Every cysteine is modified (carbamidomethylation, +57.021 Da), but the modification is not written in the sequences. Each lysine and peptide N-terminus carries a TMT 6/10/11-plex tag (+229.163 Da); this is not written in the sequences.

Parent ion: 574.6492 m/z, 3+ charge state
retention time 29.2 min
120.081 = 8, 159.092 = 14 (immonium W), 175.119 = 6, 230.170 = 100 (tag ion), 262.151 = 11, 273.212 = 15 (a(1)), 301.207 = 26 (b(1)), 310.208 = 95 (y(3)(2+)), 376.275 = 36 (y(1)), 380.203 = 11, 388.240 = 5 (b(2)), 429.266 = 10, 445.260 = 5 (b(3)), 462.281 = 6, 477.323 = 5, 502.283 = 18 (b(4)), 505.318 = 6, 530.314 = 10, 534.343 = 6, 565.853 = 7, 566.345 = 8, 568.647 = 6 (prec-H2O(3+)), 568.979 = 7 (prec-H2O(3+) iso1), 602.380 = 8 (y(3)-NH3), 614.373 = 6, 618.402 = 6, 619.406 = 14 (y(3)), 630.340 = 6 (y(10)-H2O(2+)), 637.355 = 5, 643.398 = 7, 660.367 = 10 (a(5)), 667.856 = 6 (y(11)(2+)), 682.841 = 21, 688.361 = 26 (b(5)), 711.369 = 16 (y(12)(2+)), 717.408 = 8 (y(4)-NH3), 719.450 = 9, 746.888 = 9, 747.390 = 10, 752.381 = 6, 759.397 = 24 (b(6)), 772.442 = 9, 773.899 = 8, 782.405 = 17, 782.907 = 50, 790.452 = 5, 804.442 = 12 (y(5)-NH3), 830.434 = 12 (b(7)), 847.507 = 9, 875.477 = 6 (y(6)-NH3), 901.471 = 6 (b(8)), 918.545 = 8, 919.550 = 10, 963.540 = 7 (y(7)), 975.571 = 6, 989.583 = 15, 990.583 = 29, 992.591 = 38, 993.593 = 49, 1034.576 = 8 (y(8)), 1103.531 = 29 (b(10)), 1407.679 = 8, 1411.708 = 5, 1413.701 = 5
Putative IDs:
* ASGGWAAASDSRK: almost certain
PTMs: only the fixed ones; Theoretical neutral mass: 1720.9262 Da; Intensity explained: 54%; Protein: Glutathione hydrolase 1 proenzyme (Ggt1, Q60928); Location: 549-561; Measured neutral mass: 1720.926 Da; Order taken from the database: S9-D10, S11-R12
Probable second peptide in the scan: AVVDASK/2 at m/z 574.36, with y(3) 534.343, b(4) 614.373, b(6) 772.442, y(6) 847.507

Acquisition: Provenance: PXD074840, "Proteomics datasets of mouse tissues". Organism(s): Mus musculus. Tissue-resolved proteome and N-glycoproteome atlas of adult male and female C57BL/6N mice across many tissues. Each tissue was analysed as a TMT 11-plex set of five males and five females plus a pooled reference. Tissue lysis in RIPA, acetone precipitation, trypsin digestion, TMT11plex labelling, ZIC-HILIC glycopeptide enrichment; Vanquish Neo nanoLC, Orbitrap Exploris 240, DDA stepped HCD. Sample details: strain: C57BL/6N; sex: male and female mixed in TMT set. Peptides were produced with trypsin as the protease. Mass spectrometer Orbitrap Exploris 240, fragmentation HCD.